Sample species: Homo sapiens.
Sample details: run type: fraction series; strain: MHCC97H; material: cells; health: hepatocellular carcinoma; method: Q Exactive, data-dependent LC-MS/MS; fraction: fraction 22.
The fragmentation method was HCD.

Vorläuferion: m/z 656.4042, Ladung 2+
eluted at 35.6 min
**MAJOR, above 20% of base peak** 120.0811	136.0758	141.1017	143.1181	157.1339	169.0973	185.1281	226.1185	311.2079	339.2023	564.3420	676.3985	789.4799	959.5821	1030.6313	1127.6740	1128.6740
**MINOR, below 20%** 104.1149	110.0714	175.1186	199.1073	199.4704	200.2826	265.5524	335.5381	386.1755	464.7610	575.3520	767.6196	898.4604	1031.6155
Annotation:
175.1186  y1
575.3520  y5
676.3985  y6
789.4799  y7
959.5821  y9
1030.6313  y10
1127.6740  y11
564.3420  y11^2+
185.1281  b2
157.1339  a2
141.1017  internal-PA-CO
169.0973  internal-PA
226.1185  internal-PAG
339.2023  internal-LPAG
1128.6740  y11 M+1
Candidate sequences:
- ALPAGLLTLVTSR | 99%
Mods: none
Molecular formula: C59H106N16O17
Explained intensity: 71%
Bond coverage: 7 of 12
Source protein: Fanconi anemia group F protein (FANCF, Q9NPI8)
Location: 254-266
Species: Homo sapiens
Stretches of unproven order: A1-L2, G5-L6, L9-S12